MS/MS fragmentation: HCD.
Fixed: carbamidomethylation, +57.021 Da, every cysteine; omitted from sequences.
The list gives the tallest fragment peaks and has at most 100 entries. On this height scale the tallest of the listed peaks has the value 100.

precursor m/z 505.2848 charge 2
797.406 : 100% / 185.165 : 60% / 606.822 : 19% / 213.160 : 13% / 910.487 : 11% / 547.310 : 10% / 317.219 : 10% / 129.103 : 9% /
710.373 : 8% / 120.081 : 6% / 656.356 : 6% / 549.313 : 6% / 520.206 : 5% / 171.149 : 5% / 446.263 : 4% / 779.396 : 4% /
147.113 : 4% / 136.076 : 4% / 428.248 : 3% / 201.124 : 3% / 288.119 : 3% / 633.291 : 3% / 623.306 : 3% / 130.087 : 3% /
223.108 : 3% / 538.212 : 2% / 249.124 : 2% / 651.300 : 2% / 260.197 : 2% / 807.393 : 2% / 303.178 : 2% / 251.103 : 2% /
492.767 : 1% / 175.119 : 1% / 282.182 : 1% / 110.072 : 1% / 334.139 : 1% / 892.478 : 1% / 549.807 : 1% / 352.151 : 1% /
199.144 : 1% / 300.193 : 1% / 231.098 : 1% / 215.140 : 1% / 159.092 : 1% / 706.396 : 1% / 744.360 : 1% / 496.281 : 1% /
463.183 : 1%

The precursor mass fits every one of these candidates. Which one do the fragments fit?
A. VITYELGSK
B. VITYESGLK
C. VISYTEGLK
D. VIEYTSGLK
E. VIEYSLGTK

VISYTEGLK, labeled C. The b and y ion matches total 4 for A, 6 for B, 10 for C, 6 for D and 4 for E.

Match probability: 0.99
Peaks accounted for: 129.103 [y1-H2O+], 130.087 [y1-NH3+], 136.076 [imm(Y)], 147.113 [y1+], 185.165 [a2+], 201.124 [int IS], 213.160 [b2+], 223.108 [int SY-CO], 231.098 [int TE], 251.103 [int SY], 260.197 [y2+], 282.182 [b3-H2O+], 288.119 [int TEG], 300.193 [b3+], 317.219 [y3+], 334.139 [int SYT-H2O], 352.151 [int SYT], 428.248 [y4-H2O+], 446.263 [y4+], 496.281 [p-H2O++], 547.310 [y5+], 710.373 [y6+], 779.396 [y7-H2O+], 797.406 [y7+], 892.478 [y8-H2O+], 910.487 [y8+]